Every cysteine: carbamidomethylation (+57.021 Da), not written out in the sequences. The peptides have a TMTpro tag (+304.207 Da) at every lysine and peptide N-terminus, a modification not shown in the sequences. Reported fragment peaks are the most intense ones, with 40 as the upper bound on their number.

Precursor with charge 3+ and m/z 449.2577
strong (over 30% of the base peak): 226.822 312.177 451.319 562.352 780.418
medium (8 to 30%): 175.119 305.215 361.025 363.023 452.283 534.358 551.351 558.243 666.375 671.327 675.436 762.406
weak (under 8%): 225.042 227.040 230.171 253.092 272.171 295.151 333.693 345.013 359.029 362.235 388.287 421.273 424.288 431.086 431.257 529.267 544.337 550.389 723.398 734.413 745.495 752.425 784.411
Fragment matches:
175.119,y1
295.151,y2-NH3
305.215,intact tag
312.177,y2
362.235,b1
421.273,a2
431.257,b2-H2O
534.358,a3
544.337,b3-H2O
558.243,y4
562.352,b3
671.327,y5
675.436,b4
784.411,y6
Shortlist:
1. GSLLIMDHR | 0.99
Mods: only the fixed ones
Formula: C52[13C]7H101N15[15N]2O16S
Calculated mass: 1344.7508 Da
Precursor error: +0.3 ppm
Share of listed intensity explained: 35%
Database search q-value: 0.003
Neutral mass: 1344.751 Da
Order taken from the database: S2-L3, M6-D7

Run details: The proteins had been digested by trypsin. Tandem mass spectra were obtained on Orbitrap Fusion Lumos.